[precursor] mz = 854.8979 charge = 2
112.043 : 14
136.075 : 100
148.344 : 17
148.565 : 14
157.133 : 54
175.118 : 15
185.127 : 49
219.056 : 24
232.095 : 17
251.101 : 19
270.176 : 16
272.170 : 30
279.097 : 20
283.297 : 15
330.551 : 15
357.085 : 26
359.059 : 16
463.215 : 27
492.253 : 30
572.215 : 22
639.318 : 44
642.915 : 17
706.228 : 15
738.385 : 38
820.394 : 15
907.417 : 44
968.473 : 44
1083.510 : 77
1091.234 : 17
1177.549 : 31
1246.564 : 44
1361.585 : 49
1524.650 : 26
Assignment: ALYDYDTEVFGYPR - 0.99
Bond coverage: 10 of 13; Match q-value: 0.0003; Order taken from the database: A1-L2, T7-E8, G11-Y12
Peak annotations: 175.118 [y1], 272.170 [y2], 492.253 [y4], 639.318 [y5], 738.385 [y6], 968.473 [y8], 1083.510 [y9], 1246.564 [y10], 1361.585 [y11], 1524.650 [y12], 185.127 [b2], 463.215 [b4], 157.133 [a2], 251.101 [YD-CO internal], 279.097 [YD internal], 136.075 [imm Y]

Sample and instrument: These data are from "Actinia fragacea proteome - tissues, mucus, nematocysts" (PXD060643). Sample origin: Actinia fragacea. enzyme=trypsin. Instrument used: Q Exactive HF.